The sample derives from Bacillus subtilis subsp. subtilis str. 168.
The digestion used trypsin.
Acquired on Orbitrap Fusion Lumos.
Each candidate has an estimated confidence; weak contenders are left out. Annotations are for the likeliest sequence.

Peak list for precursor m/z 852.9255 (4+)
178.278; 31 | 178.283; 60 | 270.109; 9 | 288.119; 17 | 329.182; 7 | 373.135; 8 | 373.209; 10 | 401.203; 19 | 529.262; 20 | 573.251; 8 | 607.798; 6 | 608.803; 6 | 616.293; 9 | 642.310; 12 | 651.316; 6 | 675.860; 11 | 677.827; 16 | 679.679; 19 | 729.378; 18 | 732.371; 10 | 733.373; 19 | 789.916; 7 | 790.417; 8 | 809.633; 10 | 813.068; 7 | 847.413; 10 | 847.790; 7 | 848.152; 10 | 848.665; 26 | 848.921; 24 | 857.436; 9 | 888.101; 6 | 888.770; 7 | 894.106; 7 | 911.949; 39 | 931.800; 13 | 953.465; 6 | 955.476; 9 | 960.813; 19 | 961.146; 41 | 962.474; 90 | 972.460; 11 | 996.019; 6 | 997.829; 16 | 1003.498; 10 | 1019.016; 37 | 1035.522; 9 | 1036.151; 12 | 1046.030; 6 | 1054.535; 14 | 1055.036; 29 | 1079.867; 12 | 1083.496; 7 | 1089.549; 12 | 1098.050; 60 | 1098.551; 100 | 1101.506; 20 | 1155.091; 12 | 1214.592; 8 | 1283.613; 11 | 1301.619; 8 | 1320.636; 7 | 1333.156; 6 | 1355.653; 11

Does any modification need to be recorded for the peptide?
No, there is none to report.

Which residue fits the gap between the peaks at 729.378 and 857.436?
The distance between the peaks is 128.058, which fits the residue mass of glutamine (Q), 128.059.

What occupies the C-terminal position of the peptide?
Lysine, written K.

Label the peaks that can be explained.
675.860 = y12++; 733.373 = y13++ +D; 789.916 = y14++ +I; 911.949 = y16++ +DE; 962.474 = y17++ +T; 1019.016 = y18++ +L; 679.679 = y18+++; 1054.535 = y19++ +A; 1098.050 = y20++ +S; 732.371 = y20+++; 894.106 = y24+++; 931.800 = y25+++ +I; 960.813 = y26+++ +S; 1003.498 = y27+++ +Q; 288.119 = b3 +ATD; 401.203 = b4 +L; 529.262 = b5 +Q; 616.293 = b6 +S; 729.378 = b7 +I; 857.436 = b8 +Q; 972.460 = b9 +D; 1101.506 = b10 +E; 1214.592 = b11 +I; 1301.619 = b12 +S; 953.465 = y17-H2O++; 1046.030 = y19-NH3++; 270.109 = b3-H2O; 1083.496 = b10-H2O; 1283.613 = b12-H2O; 373.209 = a4; 848.665 = p-NH3++++; 329.182 = internal LQS; 373.135 = internal QDE; 790.417 = y14++ isotope; 848.921 = p-NH3++++ isotope; 961.146 = y26+++ isotope; 1055.036 = y19++ isotope; 1098.551 = y20++ isotope

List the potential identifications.
ATDLQSIQDEISALTDEIDGISNRTEFNGKK, probability 99%

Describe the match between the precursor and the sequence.
The m/z should be 852.9246 in theory, so the error is +1.1 ppm.

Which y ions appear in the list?
y12, y13, y14, y16, y17, y18, y19, y20, y24, y25, y26 and y27.

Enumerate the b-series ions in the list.
b3, b4, b5, b6, b7, b8, b9, b10, b11 and b12.

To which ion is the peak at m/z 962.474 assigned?
The peak at m/z 962.474 comes from y17++, that is, the last 17 residues (TDEIDGISNRTEFNGKK), charge 2+.